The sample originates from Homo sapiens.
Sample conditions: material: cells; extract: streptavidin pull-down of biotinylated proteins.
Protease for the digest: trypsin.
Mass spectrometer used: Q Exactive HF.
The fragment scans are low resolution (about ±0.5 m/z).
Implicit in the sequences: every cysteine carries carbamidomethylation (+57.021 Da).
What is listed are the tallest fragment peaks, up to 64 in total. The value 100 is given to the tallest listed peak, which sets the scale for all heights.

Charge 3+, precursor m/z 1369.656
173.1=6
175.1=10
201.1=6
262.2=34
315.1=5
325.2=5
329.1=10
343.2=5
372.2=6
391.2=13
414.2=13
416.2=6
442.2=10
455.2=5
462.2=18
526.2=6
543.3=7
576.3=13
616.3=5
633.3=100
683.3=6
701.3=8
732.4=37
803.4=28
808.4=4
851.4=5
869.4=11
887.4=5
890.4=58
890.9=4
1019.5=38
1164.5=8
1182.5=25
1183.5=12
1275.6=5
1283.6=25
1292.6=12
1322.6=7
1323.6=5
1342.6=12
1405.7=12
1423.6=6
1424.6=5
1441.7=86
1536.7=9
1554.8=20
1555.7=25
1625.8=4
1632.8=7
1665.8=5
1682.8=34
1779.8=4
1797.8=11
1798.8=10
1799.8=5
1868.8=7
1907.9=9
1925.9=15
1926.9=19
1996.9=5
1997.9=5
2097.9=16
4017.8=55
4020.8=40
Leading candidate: no confident match